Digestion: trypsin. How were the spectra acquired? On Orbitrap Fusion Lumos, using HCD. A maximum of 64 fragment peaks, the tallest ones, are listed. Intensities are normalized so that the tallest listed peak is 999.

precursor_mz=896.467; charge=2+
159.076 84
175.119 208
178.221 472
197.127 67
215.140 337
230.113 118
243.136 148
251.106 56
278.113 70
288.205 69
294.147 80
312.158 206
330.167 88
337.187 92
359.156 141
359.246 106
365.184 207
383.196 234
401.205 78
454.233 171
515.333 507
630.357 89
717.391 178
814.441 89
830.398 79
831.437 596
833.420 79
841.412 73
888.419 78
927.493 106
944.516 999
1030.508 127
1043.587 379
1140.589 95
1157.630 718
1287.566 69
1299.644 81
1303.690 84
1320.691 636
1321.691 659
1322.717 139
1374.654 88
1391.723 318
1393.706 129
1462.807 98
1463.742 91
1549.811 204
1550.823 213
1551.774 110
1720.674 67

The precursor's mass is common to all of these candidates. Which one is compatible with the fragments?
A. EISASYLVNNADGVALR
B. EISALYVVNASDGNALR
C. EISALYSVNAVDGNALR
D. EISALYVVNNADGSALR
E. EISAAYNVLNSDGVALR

E, namely EISAAYNVLNSDGVALR.

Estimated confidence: 0.99
Peaks accounted for:
  175.119 y1
  288.205 y2
  359.246 y3
  515.333 y5
  630.357 y6
  717.391 y7
  831.437 y8
  944.516 y9
  1043.587 y10
  1157.630 y11
  1320.691 y12
  1391.723 y13
  1549.811 y15
  243.136 b2
  330.167 b3
  401.205 b4
  927.493 y9-17
  1140.589 y11-17
  1303.690 y12-17
  312.158 b3-18
  383.196 b4-18
  454.233 b5-18
  830.398 b8-18
  215.140 a2
  159.076 internal-SA
  230.113 internal-SAA
  278.113 internal-YN
  359.156 internal-SDGV
  1321.691 y12+i
  1550.823 y15+i